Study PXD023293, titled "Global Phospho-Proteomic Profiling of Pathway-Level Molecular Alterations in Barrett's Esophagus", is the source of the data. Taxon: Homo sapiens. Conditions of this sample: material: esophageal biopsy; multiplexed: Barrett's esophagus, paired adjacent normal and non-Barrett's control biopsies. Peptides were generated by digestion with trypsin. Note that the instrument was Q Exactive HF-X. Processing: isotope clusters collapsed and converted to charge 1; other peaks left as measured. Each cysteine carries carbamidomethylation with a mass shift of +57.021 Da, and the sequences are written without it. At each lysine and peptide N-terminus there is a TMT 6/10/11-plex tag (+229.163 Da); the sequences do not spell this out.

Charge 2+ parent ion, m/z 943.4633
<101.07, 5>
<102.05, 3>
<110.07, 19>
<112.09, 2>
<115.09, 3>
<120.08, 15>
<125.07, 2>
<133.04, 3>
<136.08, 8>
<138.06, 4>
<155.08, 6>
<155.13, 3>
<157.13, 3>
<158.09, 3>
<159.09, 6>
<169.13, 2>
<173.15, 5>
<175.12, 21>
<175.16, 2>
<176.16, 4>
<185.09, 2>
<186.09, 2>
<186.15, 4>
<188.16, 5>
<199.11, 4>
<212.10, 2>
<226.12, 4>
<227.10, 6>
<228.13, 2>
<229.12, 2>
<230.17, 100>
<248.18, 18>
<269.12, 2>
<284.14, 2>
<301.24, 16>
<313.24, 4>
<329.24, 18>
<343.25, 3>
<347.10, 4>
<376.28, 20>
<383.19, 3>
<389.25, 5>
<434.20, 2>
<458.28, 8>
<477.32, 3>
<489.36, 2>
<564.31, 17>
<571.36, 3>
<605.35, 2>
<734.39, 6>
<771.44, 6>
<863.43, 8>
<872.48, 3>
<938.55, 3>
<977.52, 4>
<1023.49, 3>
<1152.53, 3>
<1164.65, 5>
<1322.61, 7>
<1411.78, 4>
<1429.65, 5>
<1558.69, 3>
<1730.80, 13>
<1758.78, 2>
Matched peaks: 175.12 is y(1)+, 564.31 is y(4)+, 1023.49 is y(8)+, 1152.53 is y(9)+, 329.24 is b(1)+, 458.28 is b(2)+, 605.35 is b(3)+, 734.39 is b(4)+, 863.43 is b(5)+, 1322.61 is b(9)+, 158.09 is y(1)-NH3+, 434.20 is y(3)-NH3+, 301.24 is a(1)+, 347.10 is int(CAD), 102.05 is imm(E), 112.09 is imm(R-NH3), 120.08 is imm(F), 133.04 is imm(C(cam)), 230.17 is cleaved tag
Best candidate: VEFEELCADLFER
Posterior probability: 0.99
Calculated mass: 1884.9131 Da
Share of listed intensity explained: 52%
Organism: Homo sapiens
Residues whose order the peaks leave open: L6-D9, L10-E12